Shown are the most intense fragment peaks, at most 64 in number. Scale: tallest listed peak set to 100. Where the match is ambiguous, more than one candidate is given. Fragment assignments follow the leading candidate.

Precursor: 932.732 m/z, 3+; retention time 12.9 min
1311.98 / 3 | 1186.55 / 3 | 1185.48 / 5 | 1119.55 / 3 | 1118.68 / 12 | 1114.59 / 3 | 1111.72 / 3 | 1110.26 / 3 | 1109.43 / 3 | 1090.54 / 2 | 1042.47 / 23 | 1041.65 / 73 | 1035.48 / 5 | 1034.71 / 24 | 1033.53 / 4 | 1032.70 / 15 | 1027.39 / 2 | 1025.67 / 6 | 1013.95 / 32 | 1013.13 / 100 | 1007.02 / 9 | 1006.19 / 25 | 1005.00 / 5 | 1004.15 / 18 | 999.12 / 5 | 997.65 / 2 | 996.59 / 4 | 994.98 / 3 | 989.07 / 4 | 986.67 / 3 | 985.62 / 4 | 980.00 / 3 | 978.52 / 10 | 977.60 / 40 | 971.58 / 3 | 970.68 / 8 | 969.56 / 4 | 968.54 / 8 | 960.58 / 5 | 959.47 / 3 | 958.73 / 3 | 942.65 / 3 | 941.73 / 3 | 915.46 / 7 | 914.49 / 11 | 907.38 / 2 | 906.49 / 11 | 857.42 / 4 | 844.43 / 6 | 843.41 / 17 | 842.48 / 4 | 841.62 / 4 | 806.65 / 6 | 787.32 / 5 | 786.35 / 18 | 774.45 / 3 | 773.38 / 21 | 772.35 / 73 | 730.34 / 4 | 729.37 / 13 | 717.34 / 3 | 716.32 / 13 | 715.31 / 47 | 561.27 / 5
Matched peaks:
561.27,y4
715.31,y6
716.32,y6 isotope
772.35,y7
773.38,y7 isotope
843.41,y8
844.43,y8 isotope
906.49,b15^2+
914.49,y9
915.46,y9 isotope
977.60,b17^2+
985.62,y10
986.67,y10 isotope
1004.15,b18-H2O^2+
1013.13,b18^2+
1032.70,b19-H2O^2+
1041.65,b19^2+
1114.59,y11
1118.68,b21^2+
Best hit: RFSFC[Carbamidomethyl]C[Carbamidomethyl]SPE[Methyl]PEAEAEAAAGPGPC[Carbamidomethyl]ER [30%] / RFSFC[Carbamidomethyl]C[Carbamidomethyl]SPEPEAE[Methyl]AEAAAGPGPC[Carbamidomethyl]ER [20%] / RFSFC[Carbamidomethyl]C[Carbamidomethyl]SPEPE[Methyl]AEAEAAAGPGPC[Carbamidomethyl]ER [20%] / R[Methyl]FSFC[Carbamidomethyl]C[Carbamidomethyl]SPEPEAEAEAAAGPGPC[Carbamidomethyl]ER [10%] / anything else [20%]
Too few site-determining ions to place the modification firmly.
From protein: Sequestosome-1 (SQSTM1, Q13501)
Location: 22-46
Neutral mass: 2795.174 Da

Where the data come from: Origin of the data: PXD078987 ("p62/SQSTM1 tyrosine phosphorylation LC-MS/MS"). The sample was sourced from Homo sapiens. Sample details: strain: HEK293T; material: cells; genotype: Flag-p62 with kinase-dead Lck K273R overexpression; treatment: pervanadate; time: 24 h transfection, 20 min pervanadate; extract: anti-Flag immunoprecipitate, in-gel tryptic digest. Protein digestion was performed with trypsin. Instrument and fragmentation method: LTQ Orbitrap Elite, CID. Fragments were measured at unit resolution, so match them within 0.5 m/z.